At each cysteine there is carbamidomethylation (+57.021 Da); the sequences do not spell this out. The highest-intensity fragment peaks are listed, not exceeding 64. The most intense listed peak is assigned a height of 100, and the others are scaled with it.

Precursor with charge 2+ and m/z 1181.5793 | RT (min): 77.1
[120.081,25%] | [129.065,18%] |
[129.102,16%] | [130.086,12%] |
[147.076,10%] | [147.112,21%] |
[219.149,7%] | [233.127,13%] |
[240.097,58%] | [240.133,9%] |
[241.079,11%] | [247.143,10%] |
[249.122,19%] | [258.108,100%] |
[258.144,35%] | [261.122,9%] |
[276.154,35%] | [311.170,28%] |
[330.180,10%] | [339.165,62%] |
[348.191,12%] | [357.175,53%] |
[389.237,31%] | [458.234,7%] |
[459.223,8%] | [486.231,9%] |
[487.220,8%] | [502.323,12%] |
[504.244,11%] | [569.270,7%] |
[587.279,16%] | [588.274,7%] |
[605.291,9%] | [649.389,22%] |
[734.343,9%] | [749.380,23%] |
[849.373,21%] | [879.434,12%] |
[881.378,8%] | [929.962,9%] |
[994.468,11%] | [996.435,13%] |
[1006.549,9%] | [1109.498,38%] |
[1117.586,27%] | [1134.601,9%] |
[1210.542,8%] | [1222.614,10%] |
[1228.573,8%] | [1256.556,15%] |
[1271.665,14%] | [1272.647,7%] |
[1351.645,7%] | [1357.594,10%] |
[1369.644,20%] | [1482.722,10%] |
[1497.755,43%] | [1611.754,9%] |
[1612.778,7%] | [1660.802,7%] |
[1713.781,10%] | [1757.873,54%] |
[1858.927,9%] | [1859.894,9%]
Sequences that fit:
#1 EQVFTPYPEHQELDFLIEK, probability 0.99
Molecular formula: C110H160N24O34; Theoretical neutral mass: 2361.1529 Da
Peak labels:
[120.081,25%] imm F | [129.065,18%] unknown |
[129.102,16%] y1-H2O | [130.086,12%] y1-NH3 |
[147.076,10%] unknown | [147.112,21%] y1 |
[219.149,7%] internal-VF-CO | [233.127,13%] internal-PY-CO |
[240.097,58%] b2-H2O | [240.133,9%] unknown |
[241.079,11%] b2-NH3 | [247.143,10%] internal-VF |
[249.122,19%] internal-FT | [258.108,100%] b2 |
[258.144,35%] y2-H2O | [261.122,9%] internal-PY |
[276.154,35%] y2 | [311.170,28%] unknown |
[330.180,10%] internal-VFT-H2O | [339.165,62%] b3-H2O |
[348.191,12%] internal-VFT | [357.175,53%] b3 |
[389.237,31%] y3 | [458.234,7%] unknown |
[459.223,8%] internal-TPYP | [486.231,9%] b4-H2O |
[487.220,8%] b4-NH3 | [502.323,12%] y4 |
[504.244,11%] b4 | [569.270,7%] unknown |
[587.279,16%] b5-H2O | [588.274,7%] unknown |
[605.291,9%] b5 | [649.389,22%] y5 |
[734.343,9%] internal-PEHQEL | [749.380,23%] y12++ |
[849.373,21%] unknown | [879.434,12%] y14++ |
[881.378,8%] unknown | [929.962,9%] y15++ |
[994.468,11%] unknown | [996.435,13%] unknown |
[1006.549,9%] y8 | [1109.498,38%] unknown |
[1117.586,27%] y9-NH3 | [1134.601,9%] y9 |
[1210.542,8%] b10-H2O | [1222.614,10%] unknown |
[1228.573,8%] b10 | [1256.556,15%] unknown |
[1271.665,14%] y10 | [1272.647,7%] unknown |
[1351.645,7%] unknown | [1357.594,10%] unknown |
[1369.644,20%] unknown | [1482.722,10%] unknown |
[1497.755,43%] y12 | [1611.754,9%] unknown |
[1612.778,7%] unknown | [1660.802,7%] y13 |
[1713.781,10%] b14 | [1757.873,54%] y14 |
[1858.927,9%] y15 | [1859.894,9%] unknown

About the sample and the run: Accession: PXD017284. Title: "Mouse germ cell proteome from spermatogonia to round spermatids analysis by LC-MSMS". The sample was taken from Mus musculus. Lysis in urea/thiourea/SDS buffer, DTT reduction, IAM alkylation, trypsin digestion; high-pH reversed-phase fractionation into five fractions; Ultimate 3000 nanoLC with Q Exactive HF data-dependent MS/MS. Conditions of this sample: material: male germ cells; fraction: fraction 1. The enzyme used for digestion was trypsin. Fragmentation was carried out by HCD, with Q Exactive HF as the instrument.